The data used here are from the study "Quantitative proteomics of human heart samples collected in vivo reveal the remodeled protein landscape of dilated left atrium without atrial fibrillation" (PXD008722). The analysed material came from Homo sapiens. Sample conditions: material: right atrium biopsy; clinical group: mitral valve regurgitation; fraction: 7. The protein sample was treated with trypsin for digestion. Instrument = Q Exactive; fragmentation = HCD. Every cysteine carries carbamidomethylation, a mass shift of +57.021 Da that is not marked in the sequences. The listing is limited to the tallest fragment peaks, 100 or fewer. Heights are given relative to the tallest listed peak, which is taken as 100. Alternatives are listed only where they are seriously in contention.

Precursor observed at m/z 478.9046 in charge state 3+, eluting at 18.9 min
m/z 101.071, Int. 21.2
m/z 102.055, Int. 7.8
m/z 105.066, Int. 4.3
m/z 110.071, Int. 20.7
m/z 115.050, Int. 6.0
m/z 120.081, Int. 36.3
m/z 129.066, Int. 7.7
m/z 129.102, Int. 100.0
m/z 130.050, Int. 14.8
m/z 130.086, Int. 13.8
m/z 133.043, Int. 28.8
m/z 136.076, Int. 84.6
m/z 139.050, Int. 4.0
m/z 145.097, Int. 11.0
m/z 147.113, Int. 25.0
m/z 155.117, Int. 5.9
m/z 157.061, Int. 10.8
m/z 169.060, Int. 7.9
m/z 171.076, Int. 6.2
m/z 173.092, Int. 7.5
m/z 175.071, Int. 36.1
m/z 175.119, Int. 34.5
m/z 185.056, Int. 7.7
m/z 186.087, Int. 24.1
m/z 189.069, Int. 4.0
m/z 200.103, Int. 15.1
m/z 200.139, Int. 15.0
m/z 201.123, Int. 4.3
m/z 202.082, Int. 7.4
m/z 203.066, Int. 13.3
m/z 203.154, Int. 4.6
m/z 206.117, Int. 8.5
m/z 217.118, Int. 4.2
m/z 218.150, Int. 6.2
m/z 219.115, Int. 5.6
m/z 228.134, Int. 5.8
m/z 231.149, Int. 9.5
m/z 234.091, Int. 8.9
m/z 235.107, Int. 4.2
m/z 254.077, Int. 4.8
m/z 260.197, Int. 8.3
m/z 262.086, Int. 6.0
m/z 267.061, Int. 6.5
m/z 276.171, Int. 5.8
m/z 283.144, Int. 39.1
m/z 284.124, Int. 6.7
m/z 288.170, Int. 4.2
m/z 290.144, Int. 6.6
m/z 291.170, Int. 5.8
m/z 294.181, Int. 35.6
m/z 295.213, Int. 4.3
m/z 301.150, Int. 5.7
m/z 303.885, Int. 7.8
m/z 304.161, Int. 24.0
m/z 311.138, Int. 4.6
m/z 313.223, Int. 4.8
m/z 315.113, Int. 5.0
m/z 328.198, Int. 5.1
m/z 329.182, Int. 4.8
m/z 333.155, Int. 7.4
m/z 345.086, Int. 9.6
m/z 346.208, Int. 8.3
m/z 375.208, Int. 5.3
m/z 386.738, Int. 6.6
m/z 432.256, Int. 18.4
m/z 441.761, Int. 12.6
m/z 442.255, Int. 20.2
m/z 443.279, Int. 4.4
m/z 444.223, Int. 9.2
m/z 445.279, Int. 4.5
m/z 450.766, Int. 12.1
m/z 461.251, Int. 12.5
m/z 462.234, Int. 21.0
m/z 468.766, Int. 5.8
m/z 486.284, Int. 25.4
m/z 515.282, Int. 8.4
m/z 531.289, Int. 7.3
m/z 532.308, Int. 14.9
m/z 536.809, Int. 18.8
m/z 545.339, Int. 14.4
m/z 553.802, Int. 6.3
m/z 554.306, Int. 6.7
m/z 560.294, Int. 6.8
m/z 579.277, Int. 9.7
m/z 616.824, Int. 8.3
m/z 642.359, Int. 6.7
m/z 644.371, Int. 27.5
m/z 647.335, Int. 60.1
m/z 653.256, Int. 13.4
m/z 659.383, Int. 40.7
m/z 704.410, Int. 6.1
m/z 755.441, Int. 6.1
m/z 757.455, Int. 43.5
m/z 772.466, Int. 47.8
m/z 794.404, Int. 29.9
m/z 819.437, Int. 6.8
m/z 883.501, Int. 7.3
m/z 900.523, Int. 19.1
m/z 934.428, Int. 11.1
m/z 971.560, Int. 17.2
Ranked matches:
1. DSCTAQLNIKER [0.99]
Modifications: only the fixed ones | Chemical formula: C57H99N19O22S | Monoisotopic mass: 1433.6933 Da | Intensity explained: 32% | Backbone bonds with an ion: 10 of 11 | Taxon: Homo sapiens | Neutral mass: 1433.692 Da
Assignments: imm. Q (101.071); imm. E (102.055); imm. C(cam) (133.043); a2+ (175.071); y1+ (175.119); b2-H2O+ (185.056); b2+ (203.066); internal TAQ (301.150); y2+ (304.161); b3-H2O+ (345.086); y6++ (386.738); y3+ (432.256); y7-H2O++ (441.761); y7-NH3++ (442.255); y7++ (450.766); y8++ (486.284); y9++ (536.809); y4+ (545.339); y10++ (616.824); y5-NH3+ (642.359); y5+ (659.383); y6-NH3+ (755.441); y6+ (772.466); y7-NH3+ (883.501); y7+ (900.523); y8+ (971.560)